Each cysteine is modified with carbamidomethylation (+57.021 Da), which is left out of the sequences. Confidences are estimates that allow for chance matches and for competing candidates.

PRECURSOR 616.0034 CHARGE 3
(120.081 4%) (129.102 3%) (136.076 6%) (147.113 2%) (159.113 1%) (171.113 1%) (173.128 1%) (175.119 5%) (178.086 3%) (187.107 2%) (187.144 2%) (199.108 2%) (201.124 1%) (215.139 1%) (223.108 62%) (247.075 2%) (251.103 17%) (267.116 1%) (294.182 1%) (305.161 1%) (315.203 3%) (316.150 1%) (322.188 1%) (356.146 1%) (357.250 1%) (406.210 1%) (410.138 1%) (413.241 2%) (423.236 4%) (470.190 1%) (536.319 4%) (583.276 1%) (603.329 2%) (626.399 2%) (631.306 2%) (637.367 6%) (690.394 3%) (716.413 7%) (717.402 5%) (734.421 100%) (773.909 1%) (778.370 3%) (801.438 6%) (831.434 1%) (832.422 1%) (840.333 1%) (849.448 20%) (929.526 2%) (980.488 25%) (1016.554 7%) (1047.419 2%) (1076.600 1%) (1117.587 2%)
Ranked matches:
- VSLDVQQFKPEELSVK | 0.90
Calculated mass: 1844.9884 Da
Error: -0.0 ppm
Explained intensity: 8%
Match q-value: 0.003
Neutral mass: 1844.988 Da
Fragment annotation: 120.08 [imm F] | 129.10 [y1-H2O] | 147.11 [y1] | 159.11 [a2] | 187.11 [b2] | 215.14 [y4-NH3^2] | 315.20 [y3-H2O] | 773.91 [y13^2] | 801.44 [y7] | 929.53 [y8] | 1076.60 [y9]
Likely interfering peptide: SYMDPTLTFR, 2+, precursor 615.80. Ions: 175.12 [y1] | 251.10 [b2] | 322.19 [y2] | 423.24 [y3] | 536.32 [y4] | 637.37 [y5] | 734.42 [y6] | 849.45 [y7] | 980.49 [y8]

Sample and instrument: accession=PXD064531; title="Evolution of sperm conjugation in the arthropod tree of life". Conditions of this sample: organism: Cuerna striata; material: spermatostyles (pooled from several males); extract: SDS-PAGE gel slice, in-gel tryptic digest; fraction: gel slice 3. The proteins were cleaved with trypsin. Source instrument: Orbitrap Fusion Lumos.